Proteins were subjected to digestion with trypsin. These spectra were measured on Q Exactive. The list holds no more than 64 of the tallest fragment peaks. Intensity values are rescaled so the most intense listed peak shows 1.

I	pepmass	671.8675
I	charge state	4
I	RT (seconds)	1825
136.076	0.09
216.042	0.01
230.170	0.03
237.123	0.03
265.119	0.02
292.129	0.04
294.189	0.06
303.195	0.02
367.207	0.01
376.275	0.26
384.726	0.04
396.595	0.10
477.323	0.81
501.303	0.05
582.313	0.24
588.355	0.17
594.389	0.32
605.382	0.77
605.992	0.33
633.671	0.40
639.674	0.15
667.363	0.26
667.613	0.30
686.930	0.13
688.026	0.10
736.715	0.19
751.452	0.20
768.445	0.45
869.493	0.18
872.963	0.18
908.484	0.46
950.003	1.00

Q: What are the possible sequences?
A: [TMT6plex]-K[TMT6plex]GK[TMT6plex]ADGGAEY[Phospho]ATYQTK[TMT6plex] 99%

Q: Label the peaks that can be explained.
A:
b12-H2O²⁺: 950.00
y2: 477.32
y3: 605.38
b11²⁺: 908.48
y4: 768.45
b11³⁺: 605.99
b5²⁺: 594.39
prec-NH3⁴⁺: 667.61
prec-H2O⁴⁺: 667.36
y1: 376.28
b10³⁺: 582.31
b9²⁺: 751.45
b14³⁺: 736.72
b10²⁺: 872.96
y5: 869.49
y3-NH3: 588.36
b12³⁺: 639.67
b8²⁺: 686.93
b5³⁺: 396.60
immonium Y: 136.08
y3-H2O²⁺: 294.19
b9³⁺: 501.30
y4²⁺: 384.73
YQ internal: 292.13
tag ion: 230.17
TY-CO internal: 237.12
y3²⁺: 303.20
TY internal: 265.12
immonium Y(ph): 216.04